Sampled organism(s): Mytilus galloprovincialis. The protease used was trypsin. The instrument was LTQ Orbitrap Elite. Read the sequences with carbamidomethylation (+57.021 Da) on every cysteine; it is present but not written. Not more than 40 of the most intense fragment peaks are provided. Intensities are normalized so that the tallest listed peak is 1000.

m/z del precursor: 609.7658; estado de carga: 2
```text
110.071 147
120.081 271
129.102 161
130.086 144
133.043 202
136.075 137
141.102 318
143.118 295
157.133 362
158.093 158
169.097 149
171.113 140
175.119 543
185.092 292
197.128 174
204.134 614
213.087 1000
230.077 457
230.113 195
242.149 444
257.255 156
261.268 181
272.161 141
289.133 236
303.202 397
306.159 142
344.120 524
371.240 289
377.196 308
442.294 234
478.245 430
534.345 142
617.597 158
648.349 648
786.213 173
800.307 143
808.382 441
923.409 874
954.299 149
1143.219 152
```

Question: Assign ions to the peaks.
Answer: 175.119 is y1, 306.159 is y2, 377.196 is y3, 478.245 is y4, 648.349 is y6, 808.382 is y7, 923.409 is y8, 158.093 is y1-NH3, 289.133 is y2-NH3, 272.161 is int GLT, 133.043 is C(cam) immonium

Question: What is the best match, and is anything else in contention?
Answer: [Gln->pyro-Glu]-QSPDCGLTAMR
Probability: 99%

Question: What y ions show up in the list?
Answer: y1, y2, y3, y4, y6, y7 and y8.